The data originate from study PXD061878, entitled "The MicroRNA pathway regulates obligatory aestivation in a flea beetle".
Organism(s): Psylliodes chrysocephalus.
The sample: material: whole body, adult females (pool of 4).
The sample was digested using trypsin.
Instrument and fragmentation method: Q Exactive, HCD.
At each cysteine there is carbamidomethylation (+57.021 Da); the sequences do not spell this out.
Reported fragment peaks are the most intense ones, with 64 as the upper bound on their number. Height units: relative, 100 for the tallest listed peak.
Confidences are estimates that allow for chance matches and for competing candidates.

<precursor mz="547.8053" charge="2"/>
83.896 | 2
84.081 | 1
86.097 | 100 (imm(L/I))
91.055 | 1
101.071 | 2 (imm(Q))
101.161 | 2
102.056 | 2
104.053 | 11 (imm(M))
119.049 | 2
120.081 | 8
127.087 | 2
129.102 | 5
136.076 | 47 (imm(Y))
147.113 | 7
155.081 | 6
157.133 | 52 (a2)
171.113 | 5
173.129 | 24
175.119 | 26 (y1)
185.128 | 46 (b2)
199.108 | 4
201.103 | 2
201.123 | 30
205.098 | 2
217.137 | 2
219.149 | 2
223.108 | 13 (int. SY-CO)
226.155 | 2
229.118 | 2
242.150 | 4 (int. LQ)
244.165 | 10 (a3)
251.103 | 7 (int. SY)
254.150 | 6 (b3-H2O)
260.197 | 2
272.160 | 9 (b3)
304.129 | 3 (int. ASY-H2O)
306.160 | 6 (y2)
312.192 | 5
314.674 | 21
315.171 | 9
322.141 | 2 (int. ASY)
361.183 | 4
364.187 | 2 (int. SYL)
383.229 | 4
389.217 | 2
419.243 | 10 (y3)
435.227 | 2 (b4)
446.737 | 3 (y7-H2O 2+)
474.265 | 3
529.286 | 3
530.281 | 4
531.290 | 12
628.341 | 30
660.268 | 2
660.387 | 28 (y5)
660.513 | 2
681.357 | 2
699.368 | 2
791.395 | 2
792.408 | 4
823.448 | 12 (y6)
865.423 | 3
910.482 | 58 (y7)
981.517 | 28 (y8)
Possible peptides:
  IASYLQIMR: confident
Modified residues: none; Formula: C49H83N13O13S; Mass error: +0.6 ppm; Explained intensity: 68%; Cleavages seen: 7 of 8; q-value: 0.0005; Neutral mass: 1093.596 Da